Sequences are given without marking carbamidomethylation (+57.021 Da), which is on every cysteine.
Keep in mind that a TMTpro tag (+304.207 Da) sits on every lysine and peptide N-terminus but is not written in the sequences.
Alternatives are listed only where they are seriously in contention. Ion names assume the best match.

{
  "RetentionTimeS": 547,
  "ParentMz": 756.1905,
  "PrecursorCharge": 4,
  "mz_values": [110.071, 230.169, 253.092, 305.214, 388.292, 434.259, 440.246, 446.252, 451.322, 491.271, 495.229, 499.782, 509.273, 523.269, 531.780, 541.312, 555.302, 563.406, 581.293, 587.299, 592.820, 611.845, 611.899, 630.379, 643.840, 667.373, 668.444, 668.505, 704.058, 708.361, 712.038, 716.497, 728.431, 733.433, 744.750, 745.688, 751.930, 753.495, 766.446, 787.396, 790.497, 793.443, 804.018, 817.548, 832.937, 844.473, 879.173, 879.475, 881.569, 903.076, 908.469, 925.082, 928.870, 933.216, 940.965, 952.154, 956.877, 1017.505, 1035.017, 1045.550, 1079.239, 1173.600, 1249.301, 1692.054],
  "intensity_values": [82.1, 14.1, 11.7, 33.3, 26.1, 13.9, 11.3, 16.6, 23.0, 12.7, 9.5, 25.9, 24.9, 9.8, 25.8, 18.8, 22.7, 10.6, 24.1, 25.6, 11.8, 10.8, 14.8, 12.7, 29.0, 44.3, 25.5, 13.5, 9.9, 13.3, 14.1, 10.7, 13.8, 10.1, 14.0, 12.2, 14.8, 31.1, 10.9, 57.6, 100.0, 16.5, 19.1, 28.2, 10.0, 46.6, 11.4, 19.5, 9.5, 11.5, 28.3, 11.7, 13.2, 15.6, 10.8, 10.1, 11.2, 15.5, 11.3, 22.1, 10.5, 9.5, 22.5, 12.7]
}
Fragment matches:
451.322: y1
790.497: y4
611.899: y5++
668.444: y6++
753.495: y8++
804.018: y9++
925.082: y11++
434.259: b1
581.293: b2
793.443: b4
908.469: b5
523.269: b6++
1173.600: b7
587.299: b7++
643.840: b8++
708.361: b9++
787.396: b11++
744.750: b14+++
630.379: b3-CH4SO
844.473: b5-CH4SO
751.930: parent-NH3++++
253.092: int DH
716.497: int GLLK
110.071: imm H
305.214: whole tag
Peptide: EM(ox)IVDHQIETGLLKPELK, almost certain
Modified residues: oxidation on M2; Formula: C117[13C]21H232N26[15N]6O39S; Precursor mass error: -2.4 ppm; Bonds covered: 14 of 17; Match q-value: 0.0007; Protein match: Electrogenic sodium bicarbonate cotransporter 1 (SLC4A4, Q9Y6R1); Protein positions: 184-201; Protein's organism: Homo sapiens; Observed mass: 3020.733 Da

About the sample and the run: Origin (species): Homo sapiens. Experimental condition: run type: fraction series; material: spinal cord tissue; extract: high-pH reversed-phase peptide fraction; fraction: 87. The peptides come from proteins digested with trypsin. For these measurements the instrument was Orbitrap Astral and fragmentation was done by HCD.